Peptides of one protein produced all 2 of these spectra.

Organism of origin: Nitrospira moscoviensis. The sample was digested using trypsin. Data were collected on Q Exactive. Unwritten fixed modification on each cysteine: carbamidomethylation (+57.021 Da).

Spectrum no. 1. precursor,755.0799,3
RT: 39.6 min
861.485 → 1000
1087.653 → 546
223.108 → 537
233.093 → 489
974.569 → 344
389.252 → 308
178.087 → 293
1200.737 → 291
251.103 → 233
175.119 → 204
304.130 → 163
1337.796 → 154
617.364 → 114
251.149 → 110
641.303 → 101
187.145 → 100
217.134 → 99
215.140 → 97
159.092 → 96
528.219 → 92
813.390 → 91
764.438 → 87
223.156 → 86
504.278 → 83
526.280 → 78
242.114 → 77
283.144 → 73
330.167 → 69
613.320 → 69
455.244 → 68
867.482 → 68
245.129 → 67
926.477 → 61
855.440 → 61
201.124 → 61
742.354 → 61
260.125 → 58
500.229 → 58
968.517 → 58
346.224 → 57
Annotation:
y(1) +R 175.119
y(3) +TI 389.252
y(4) +D 504.278
y(5) +I 617.364
y(6) +F 764.438
y(7) +P 861.485
y(8) +L 974.569
y(9) +L 1087.653
y(10) +I 1200.737
y(11) +H 1337.796
b(2) +YS 251.103
b(2)-18 233.093
b(3)-18 304.130
a(2) 223.108
TL-28 internal 187.145
TL internal 215.140
PF-28 internal 217.134
HI-28 internal 223.156
SAT-18 internal 242.114
PF internal 245.129
HI internal 251.149
SAT internal 260.125
TLD internal 330.167
GFHI internal 455.244
Top candidate: YSATLDAGFHILLPFIDTIR - almost certain

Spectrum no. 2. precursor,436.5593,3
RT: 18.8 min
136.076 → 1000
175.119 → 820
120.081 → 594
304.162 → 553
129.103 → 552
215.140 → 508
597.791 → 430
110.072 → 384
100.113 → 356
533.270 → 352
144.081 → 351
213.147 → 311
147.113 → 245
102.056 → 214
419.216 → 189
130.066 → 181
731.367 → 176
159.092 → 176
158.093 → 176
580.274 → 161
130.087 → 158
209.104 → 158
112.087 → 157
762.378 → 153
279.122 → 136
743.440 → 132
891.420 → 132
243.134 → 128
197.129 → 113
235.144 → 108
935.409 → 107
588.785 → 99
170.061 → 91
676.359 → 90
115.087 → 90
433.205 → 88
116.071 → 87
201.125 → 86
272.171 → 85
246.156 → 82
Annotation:
y(1) +R 175.119
y(2) +E 304.162
y(3) +E 433.205
y(4) +F 580.274
y(6)(2+) +RT 419.216
y(8)(2+) +LD 533.270
y(9)(2+) +E 597.791
b(2) +IE 243.134
y(1)-17 158.093
y(9)-18(2+) 588.785
a(2) 215.140
Imm-E 102.056
Imm-R-17 112.087
Imm-F 120.081
Top candidate: IELDRTFEER - almost certain

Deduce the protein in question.
Stomatin-like protein 2 (Stoml, A0A0K2GK56).

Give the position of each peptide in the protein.
YSATLDAGFHILLPFIDTIR (40-59), IELDRTFEER (126-135).

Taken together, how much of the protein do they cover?
The protein has 312 residues and they cover 30 of them (10%).